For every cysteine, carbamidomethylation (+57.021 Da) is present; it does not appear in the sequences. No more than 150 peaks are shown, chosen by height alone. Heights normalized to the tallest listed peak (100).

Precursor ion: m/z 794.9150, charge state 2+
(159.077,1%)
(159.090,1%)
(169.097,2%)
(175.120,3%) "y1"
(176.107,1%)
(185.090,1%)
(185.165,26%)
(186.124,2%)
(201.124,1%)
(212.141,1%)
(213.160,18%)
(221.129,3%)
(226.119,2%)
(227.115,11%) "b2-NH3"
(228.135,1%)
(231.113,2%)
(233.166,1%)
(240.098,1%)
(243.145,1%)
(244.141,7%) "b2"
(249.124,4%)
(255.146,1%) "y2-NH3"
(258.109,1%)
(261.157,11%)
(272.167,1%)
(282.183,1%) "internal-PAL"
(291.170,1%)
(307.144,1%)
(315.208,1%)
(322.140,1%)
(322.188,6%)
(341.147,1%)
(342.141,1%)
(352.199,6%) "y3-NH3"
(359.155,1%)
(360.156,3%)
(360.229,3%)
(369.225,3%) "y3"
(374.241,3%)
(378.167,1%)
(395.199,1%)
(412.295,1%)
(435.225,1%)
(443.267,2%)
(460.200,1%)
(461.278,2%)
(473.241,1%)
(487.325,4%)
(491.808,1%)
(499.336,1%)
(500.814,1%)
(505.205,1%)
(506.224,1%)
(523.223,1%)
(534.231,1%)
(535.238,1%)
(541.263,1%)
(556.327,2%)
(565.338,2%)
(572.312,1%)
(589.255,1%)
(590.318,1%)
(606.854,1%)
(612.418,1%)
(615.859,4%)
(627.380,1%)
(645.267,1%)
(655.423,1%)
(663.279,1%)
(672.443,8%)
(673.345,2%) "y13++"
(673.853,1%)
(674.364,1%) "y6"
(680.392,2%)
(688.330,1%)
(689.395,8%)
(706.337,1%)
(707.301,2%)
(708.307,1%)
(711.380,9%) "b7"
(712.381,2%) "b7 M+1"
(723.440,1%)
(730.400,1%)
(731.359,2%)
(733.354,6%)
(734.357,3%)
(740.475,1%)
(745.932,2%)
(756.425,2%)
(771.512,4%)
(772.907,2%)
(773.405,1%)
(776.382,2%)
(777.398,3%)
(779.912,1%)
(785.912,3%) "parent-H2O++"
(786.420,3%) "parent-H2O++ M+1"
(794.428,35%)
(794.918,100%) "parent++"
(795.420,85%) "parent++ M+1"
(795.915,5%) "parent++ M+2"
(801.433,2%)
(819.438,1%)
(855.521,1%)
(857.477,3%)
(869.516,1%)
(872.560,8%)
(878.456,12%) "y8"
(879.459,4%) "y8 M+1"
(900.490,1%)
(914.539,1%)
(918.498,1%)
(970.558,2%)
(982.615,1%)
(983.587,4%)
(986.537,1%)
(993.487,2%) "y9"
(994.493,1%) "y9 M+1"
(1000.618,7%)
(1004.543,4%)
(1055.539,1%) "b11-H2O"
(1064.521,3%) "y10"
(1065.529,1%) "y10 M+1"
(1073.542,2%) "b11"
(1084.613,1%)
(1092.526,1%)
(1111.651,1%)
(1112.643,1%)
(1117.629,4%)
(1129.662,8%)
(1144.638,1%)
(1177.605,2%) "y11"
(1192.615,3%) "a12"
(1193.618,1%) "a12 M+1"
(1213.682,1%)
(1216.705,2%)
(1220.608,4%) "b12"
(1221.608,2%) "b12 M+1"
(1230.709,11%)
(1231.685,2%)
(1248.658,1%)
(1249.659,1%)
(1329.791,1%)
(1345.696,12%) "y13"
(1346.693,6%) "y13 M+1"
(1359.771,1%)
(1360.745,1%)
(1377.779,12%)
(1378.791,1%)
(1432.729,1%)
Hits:
1. SRPALADGFGTFPPR - secure
Chemical formula: C72H109N21O20 | Monoisotopic mass: 1587.8158 Da | Precursor mass error: -0.2 ppm | Backbone bonds with an ion: 9 of 14 | Precursor neutral mass: 1587.815 Da | Order not fixed by the main ion series: S1-R2, P3-A4, G8-F9, G10-T11

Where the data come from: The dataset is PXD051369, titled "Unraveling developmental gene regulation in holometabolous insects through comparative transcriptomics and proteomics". Taxonomy: Bombyx mori. Sample conditions: material: whole animal; time: pupa, day 3 post-pupation; stage: pupa. Digest: trypsin. Acquisition details: instrument Orbitrap Exploris 480, fragmentation HCD.